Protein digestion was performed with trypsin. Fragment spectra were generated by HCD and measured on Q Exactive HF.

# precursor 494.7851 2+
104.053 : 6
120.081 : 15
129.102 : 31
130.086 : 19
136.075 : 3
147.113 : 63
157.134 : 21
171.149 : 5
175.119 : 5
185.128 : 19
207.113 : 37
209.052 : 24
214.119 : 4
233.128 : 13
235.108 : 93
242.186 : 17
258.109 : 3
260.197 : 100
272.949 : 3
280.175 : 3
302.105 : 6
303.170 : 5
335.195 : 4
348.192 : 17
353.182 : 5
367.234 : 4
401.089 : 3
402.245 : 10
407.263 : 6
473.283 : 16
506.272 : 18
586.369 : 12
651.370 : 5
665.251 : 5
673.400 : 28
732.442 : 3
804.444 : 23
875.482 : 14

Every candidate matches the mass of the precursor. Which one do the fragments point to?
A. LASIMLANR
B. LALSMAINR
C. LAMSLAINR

C = LAMSLAINR. b and y ions with a match: 5 for A, 6 for B and 8 for C.

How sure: very high, 99%
Peak labels:
- 175.119: y1 +R
- 402.245: y3 +IN
- 473.283: y4 +A
- 586.369: y5 +L
- 673.400: y6 +S
- 804.444: y7 +M
- 875.482: y8 +A
- 185.128: b2 +LA
- 157.134: a2
- 104.053: M immonium